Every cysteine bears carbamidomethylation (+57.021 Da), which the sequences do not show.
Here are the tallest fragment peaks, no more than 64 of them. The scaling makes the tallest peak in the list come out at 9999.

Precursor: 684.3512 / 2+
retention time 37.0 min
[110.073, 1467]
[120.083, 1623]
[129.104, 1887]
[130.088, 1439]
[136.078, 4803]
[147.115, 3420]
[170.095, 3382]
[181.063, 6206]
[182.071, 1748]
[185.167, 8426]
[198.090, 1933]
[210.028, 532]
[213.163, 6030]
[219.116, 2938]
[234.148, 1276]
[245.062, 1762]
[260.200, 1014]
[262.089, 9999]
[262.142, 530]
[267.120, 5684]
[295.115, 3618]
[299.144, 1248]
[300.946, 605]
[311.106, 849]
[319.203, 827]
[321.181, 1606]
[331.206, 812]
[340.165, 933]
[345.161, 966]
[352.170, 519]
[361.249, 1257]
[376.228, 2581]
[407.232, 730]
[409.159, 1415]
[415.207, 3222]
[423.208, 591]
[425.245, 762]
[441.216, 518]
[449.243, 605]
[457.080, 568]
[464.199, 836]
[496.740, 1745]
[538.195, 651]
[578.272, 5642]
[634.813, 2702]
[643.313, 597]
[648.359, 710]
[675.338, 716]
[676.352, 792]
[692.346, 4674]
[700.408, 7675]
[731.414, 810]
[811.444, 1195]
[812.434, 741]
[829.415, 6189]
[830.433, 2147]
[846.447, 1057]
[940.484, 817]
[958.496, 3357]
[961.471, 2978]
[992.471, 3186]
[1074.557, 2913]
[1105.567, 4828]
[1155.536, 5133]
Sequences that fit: {"VIYYHGWQSSK": "high, 99%"}
Molecular formula: C65H90N16O17 | Calculated monoisotopic mass: 1366.6670 Da | Error: +15.2 ppm | Share of listed intensity explained: 41% | Cleavages seen: 9 of 10 | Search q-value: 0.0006 | Observed mass: 1366.688 Da | Specificity: one end was not made by the enzyme
Ion assignments: a2 (185.167); b2 (213.163); y9^2 (578.272); y9 (1155.536); Imm-Y (136.078); y6 (692.346); y1 (147.115); y7^2 (415.207); y8 (992.471); y10^2 (634.813); b3 (376.228); y1-H2O (129.104); y8^2 (496.740); y3 (321.181); Imm-H (110.073); y1-NH3 (130.088); y2 (234.148); int. YYH (464.199); b5 (676.352); precursor-H2O^2 (675.338); a5 (648.359); y4 (449.243)

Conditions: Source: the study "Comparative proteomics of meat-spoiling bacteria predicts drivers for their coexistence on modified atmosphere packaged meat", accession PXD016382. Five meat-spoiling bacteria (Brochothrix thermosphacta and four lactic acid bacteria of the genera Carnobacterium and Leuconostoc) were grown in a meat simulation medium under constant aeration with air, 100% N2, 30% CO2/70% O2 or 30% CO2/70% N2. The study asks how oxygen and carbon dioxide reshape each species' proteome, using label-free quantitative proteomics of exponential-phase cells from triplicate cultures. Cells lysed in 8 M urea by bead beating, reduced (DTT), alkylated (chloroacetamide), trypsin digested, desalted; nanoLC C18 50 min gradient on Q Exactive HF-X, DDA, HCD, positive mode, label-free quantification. Conditions of this sample: material: bacterial cells; medium: meat simulation medium; time: exponential growth phase. The protease used was trypsin. Recorded with HCD fragmentation (instrument: Q Exactive HF-X).